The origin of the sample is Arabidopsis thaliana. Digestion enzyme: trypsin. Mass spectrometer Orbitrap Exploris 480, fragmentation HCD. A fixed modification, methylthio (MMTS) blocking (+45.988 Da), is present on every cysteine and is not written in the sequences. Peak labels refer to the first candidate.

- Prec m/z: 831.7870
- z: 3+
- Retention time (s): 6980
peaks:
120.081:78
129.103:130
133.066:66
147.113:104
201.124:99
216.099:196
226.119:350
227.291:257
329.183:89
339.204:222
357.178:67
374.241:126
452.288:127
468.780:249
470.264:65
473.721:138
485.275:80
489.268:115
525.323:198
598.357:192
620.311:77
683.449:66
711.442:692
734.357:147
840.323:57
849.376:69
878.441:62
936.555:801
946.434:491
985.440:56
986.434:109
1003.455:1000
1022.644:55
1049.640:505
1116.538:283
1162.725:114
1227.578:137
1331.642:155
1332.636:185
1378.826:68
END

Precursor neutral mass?
(m/z − 1.00728) × 3 = 2492.339 Da.

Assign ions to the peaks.
147.113  y1 +K
374.241  y3 +NL
489.268  y4 +D
620.311  y5 +M
734.357  y6 +N
849.376  y7 +D
946.434  y8 +P
473.721  y8++
1003.455  y9 +G
1116.538  y10 +L
1331.642  y12 +SQ
485.275  b4
598.357  b5 +I
711.442  b6 +L
936.555  b8 +PQ
468.780  b8++
1049.640  b9 +I
525.323  b9++
1162.725  b10 +I
129.103  y1-H2O
985.440  y9-H2O
986.434  y9-NH3
1227.578  y11-NH3
683.449  a6
201.124  int IS
216.099  int SQ
226.119  int PQ
329.183  int ISQ
339.204  int LPQ
357.178  int LQD
452.288  int ILPQ
470.264  int LQDI
1332.636  y12 13C

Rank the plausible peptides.
KLQDILPQIISQLGPDNMDNLK (prob. 99%)

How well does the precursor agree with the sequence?
A theoretical m/z of 831.7842 puts the error at +3.3 ppm.

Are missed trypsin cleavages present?
1 altogether: after K1.

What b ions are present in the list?
b4, b5, b6, b8, b9 and b10.

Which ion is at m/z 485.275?
That peak, m/z 485.275, is b4: the first 4 residues (KLQD), charge 1+.